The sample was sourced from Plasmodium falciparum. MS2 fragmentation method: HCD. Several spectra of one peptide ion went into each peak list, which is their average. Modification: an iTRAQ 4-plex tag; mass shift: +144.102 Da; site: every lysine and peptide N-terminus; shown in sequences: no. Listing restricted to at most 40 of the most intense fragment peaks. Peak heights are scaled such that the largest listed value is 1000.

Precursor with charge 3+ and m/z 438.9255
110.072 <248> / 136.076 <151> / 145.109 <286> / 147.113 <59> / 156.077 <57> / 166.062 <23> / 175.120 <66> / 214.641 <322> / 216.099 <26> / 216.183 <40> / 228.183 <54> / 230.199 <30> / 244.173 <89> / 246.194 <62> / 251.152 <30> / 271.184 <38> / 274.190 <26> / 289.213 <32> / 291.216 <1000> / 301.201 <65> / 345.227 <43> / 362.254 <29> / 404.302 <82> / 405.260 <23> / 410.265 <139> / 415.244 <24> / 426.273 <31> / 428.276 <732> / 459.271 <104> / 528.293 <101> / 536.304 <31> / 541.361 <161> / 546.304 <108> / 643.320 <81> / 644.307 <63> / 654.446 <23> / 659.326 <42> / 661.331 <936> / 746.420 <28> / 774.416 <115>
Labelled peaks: y_1 = 291.216; y_2 = 428.276; y_2++ = 214.641; y_3 = 541.361; y_3++ = 271.184; y_4 = 654.446; y_8++ = 536.304; b_2 = 345.227; b_3 = 459.271; b_4 = 546.304; b_5 = 661.331; b_6 = 774.416; y_1-NH3 = 274.190; y_2-H2O = 410.265; b_4-H2O = 528.293; b_5-H2O = 643.320; b_5-NH3 = 644.307; a_1 = 216.183; a_6 = 746.420; int. TN = 216.099; int. IH = 251.152; Imm-H = 110.072; whole tag = 145.109
Matches:
  VTNSDIIHK - confident, 99%
Mods: only the fixed ones
Elemental formula: C52[13C]6H99N15[15N]2O17
Explained intensity: 84%
Cleavages seen: 8 of 8
Order taken from the database: none